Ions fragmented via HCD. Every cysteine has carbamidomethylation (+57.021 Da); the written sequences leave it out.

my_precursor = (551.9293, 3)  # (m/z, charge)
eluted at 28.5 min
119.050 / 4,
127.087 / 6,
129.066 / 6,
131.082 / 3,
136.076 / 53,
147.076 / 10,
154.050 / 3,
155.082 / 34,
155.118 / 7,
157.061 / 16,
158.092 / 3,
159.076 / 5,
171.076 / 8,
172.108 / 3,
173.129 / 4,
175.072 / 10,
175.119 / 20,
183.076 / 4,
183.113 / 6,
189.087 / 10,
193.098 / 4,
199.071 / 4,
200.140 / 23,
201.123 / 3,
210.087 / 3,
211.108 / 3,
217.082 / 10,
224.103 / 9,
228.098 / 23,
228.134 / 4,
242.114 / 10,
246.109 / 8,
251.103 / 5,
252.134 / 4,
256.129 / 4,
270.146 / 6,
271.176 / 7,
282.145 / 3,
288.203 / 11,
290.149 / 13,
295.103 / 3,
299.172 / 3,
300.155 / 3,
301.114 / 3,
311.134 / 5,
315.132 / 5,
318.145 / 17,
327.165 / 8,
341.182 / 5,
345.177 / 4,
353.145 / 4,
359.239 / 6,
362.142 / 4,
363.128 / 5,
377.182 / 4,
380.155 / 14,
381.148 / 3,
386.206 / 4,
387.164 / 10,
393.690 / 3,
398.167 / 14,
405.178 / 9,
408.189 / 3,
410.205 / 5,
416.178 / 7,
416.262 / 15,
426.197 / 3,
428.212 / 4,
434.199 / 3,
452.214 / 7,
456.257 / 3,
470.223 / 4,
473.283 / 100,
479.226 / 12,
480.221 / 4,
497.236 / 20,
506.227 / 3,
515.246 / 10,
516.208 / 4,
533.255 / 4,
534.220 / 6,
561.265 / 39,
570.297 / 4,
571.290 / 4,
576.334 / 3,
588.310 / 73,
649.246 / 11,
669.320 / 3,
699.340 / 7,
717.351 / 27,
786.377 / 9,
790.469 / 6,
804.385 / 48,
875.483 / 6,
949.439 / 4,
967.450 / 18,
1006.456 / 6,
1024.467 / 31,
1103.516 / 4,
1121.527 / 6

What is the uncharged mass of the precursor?
The calculation (m/z − 1.00728) × 3 returns 1652.766 Da.

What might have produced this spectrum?
SSASTVPGYSEDGGALR [0.99]

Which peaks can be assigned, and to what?
127.087 internal-PG-CO
129.066 internal-GA
131.082 internal-SA-CO
136.076 imm Y
147.076 a2+
155.082 internal-PG
157.061 b2-H2O+
158.092 y1-NH3+
159.076 internal-SA
171.076 internal-ST-H2O
173.129 internal-TV-CO
175.072 b2+
175.119 y1+
183.113 internal-TV-H2O
189.087 internal-ST
199.071 internal-SE-H2O
201.123 internal-TV
217.082 internal-SE
228.098 b3-H2O+
246.109 b3+
251.103 internal-YS
271.176 y2-NH3+
288.203 y2+
299.172 internal-GGAL
301.114 internal-DGGA
315.132 b4-H2O+
318.145 internal-PGY
359.239 y3+
393.690 y8-H2O++
405.178 internal-PGYS
416.178 b5-H2O+
416.262 y4+
456.257 y5-NH3+
473.283 y5+
515.246 b6-H2O+
533.255 b6+
534.220 internal-PGYSE
561.265 y11++
570.297 y6-H2O+
588.310 y6+
649.246 internal-PGYSED
669.320 b8-H2O+
699.340 y7-H2O+
717.351 y7+
786.377 y8-H2O+
804.385 y8+
949.439 y9-H2O+
967.450 y9+
1006.456 y10-H2O+
1024.467 y10+
1103.516 y11-H2O+
1121.527 y11+